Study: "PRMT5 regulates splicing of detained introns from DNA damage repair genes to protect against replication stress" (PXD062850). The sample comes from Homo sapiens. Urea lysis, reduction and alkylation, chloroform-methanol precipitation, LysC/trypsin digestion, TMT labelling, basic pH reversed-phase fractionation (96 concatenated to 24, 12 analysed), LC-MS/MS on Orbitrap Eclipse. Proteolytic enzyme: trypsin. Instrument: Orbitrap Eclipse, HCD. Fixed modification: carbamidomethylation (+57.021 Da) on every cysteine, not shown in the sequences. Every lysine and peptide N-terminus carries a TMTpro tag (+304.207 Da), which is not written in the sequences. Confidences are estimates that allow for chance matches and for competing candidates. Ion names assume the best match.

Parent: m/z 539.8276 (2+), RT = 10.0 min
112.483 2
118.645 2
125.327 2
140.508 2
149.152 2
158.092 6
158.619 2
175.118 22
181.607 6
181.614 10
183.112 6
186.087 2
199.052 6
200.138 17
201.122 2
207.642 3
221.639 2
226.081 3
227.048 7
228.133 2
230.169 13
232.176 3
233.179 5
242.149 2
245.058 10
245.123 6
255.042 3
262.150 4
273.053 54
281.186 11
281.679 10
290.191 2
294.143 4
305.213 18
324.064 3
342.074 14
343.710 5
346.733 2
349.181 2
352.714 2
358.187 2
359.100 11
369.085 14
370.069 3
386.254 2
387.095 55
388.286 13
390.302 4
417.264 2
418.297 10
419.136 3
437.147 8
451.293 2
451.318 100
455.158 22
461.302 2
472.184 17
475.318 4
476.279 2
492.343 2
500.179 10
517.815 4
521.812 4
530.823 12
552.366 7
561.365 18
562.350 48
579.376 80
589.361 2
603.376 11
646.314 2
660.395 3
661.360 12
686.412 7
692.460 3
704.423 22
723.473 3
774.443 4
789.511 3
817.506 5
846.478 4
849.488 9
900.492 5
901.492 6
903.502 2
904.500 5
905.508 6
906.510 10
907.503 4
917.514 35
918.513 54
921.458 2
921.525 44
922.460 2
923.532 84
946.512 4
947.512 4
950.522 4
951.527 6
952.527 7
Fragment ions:
175.118 → y1
262.150 → y2
476.279 → y4
661.360 → y6
418.297 → b1
475.318 → b2
603.376 → b3
704.423 → b4
817.506 → b5
158.092 → y1-17
245.123 → y2-17
686.412 → b4-18
390.302 → a1
789.511 → a5
530.823 → precursor-18^2+
305.213 → tag ion
Assignment: LGQTISR
Estimated confidence: 0.90
Molecular formula: C40[13C]7H84N12[15N]2O14 | Monoisotopic mass: 1077.6467 Da | Backbone bonds with an ion: 6 of 6 | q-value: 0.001 | Taxon: Homo sapiens | Observed mass: 1077.641 Da | Residues the ladder does not order: none